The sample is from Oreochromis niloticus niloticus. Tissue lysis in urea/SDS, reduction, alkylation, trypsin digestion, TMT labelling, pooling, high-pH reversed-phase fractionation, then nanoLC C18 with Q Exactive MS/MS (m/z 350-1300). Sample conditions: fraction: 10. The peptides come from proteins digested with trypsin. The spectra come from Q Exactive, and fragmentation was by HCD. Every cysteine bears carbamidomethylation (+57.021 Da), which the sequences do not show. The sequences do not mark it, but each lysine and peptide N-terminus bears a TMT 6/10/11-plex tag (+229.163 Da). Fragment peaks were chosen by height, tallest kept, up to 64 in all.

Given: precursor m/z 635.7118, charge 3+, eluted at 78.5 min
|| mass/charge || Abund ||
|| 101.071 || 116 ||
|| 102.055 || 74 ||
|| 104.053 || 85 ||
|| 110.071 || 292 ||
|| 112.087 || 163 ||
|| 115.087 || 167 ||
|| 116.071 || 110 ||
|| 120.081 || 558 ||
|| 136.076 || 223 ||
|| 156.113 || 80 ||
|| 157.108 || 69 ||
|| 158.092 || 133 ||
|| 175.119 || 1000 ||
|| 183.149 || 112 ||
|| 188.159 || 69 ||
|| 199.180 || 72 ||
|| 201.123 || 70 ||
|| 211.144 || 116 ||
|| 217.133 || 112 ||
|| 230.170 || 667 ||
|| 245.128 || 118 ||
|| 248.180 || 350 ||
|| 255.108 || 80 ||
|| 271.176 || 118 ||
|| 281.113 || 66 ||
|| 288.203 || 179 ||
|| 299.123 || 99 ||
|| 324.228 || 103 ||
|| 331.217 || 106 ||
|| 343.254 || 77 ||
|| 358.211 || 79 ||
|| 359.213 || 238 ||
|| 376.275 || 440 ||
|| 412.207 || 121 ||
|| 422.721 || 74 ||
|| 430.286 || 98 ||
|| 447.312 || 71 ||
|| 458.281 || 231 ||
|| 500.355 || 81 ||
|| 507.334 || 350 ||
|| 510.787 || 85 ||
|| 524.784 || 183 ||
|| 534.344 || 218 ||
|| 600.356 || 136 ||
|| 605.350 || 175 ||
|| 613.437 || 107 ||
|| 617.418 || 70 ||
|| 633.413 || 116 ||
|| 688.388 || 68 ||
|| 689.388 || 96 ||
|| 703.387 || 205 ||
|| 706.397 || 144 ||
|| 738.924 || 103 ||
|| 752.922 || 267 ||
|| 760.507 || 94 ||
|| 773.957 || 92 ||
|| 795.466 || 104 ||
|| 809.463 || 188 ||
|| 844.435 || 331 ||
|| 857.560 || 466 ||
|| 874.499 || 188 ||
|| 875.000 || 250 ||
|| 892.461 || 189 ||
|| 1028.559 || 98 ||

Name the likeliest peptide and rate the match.
EVFTADRPFLVLIR
Match confidence: 99%

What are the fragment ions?
y1 175.119 | y2 288.203 | y4 500.355 | y5 613.437 | y6 760.507 | y7 857.560 | y8^2 507.334 | y13^2 773.957 | b1 359.213 | b2 458.281 | b3 605.350 | b4 706.397 | b6 892.461 | b7^2 524.784 | b10^2 703.387 | b11^2 752.922 | b12^2 809.463 | y1-H2O 157.108 | y1-NH3 158.092 | y2-NH3 271.176 | b4-H2O 688.388 | a1 331.217 | a2 430.286 | internal PF-CO 217.133 | internal PF 245.128 | internal PFL 358.211 | immonium E 102.055 | immonium R-NH3 112.087 | immonium F 120.081 | cleaved tag 230.170

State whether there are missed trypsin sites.
None.

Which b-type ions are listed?
b1, b2, b3, b4, b6, b7, b10, b11 and b12.

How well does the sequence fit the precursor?
Theoretical m/z = 635.7102, thus error = +2.6 ppm.

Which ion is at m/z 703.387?
The ion at m/z 703.387 is b10^2, corresponding to the first 10 residues (EVFTADRPFL), charge 2+.